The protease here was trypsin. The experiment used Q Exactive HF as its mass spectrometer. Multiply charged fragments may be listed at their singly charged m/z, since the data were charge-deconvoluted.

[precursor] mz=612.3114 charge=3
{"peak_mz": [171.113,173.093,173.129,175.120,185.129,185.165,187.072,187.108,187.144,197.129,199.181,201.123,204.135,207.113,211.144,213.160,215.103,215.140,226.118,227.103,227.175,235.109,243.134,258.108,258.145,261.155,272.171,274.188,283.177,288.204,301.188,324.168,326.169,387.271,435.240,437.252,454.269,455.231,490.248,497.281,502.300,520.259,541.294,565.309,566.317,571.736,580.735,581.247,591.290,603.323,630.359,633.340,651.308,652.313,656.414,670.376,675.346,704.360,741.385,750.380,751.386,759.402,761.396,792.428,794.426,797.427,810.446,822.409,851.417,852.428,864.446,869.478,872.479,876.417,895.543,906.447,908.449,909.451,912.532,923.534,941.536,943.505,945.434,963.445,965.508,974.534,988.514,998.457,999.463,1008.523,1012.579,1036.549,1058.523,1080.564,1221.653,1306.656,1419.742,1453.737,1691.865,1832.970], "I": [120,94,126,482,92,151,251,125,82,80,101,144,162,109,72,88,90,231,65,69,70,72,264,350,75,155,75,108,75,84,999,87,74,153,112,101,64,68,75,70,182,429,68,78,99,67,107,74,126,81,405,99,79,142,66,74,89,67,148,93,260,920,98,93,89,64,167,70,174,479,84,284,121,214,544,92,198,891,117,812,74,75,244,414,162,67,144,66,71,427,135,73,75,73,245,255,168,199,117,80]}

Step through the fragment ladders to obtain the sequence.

The uncharged mass of the precursor at m/z 612.3114 (3+) is 1833.912 Da.

y ladder, starting at 19.018 for water plus a proton, read from the C-terminus:
y1 175.120: +156.102 = R
y2 274.188: +99.068 = V
y3 387.271: +113.083 = L/I
y4 502.300: +115.029 = D
y5 630.359: +128.059 = Q
y6 759.402: +129.043 = E
y7 872.479: +113.077 = L/I
Last y -> MH+ (whole peptide): 962.44 = an unread stretch

Stepping through the b ions from the N-terminus, beginning from a proton (1.007):
b? 454.269: +453.262 = an unread stretch
b? 541.294: +87.025 = S
b? 704.360: +163.066 = Y
b? 761.396: +57.036 = G
b? 876.417: +115.021 = D
b? 963.445: +87.028 = S

Sequence with mass gaps: <gap 453.262>SYGDSLEQDLVR. Leu and Ile weigh the same, so both are written L.

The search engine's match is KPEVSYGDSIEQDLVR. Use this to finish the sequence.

453.262 Da is KPEV, whose residues add up to 453.259.
The whole peptide comes to 1833.911 Da, against 1833.912 measured.

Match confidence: 99%
Assignments:
175.12 y1+
274.19 y2+
326.17 int. PEV
387.27 y3+
454.27 b4+
502.30 y4+
541.29 b5+
630.36 y5+
704.36 b6+
741.39 y6-H2O+
759.40 y6+
761.40 b7+
872.48 y7+
876.42 b8+
945.43 b9-H2O+
963.45 b9+
1058.52 b10-H2O+